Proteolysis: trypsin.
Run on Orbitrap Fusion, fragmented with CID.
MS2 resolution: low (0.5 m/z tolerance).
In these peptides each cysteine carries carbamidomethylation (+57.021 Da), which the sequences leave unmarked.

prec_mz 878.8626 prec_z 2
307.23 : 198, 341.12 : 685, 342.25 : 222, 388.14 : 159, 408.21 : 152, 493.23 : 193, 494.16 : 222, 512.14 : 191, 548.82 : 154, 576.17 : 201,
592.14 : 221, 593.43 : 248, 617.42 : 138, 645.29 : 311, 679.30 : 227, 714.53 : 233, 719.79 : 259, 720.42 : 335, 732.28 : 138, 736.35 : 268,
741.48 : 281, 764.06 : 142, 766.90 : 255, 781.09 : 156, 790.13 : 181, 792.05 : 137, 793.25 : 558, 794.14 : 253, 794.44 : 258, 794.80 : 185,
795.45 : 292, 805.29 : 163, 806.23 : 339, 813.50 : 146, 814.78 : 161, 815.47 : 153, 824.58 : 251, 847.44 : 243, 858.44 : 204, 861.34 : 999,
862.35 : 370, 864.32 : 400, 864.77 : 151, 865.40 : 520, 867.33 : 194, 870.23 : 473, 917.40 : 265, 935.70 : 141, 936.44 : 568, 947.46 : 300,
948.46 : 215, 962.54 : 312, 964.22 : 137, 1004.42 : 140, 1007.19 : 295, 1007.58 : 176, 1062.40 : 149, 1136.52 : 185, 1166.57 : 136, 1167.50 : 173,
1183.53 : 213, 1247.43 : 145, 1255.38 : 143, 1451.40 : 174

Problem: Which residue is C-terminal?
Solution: Lysine, i.e. K.

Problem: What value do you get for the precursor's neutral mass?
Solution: Evaluating 2 × (m/z − 1.00728) gives 1755.711 Da.

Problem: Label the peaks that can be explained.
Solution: 793.25 y8, 870.23 p-H2O++, 864.32 y9, 736.35 y7, 917.40 y10-H2O, 794.14 y8 iso1, 679.30 y6, 592.14 y5, 307.23 y2, 493.23 y4, 805.29 b7-NH3, 388.14 b3-H2O, 1247.43 b13-NH3, 1004.42 b10-NH3, 964.22 b9, 1166.57 y12

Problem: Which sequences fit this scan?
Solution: EFEANCAAAGGSVADCK, probability 99%

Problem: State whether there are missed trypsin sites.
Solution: No missed cleavages.

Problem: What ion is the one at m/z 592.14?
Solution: m/z 592.14 is y5: the last 5 residues (VADCK), charge 1+.

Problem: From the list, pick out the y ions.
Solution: y2, y4, y5, y6, y7, y8, y9 and y12.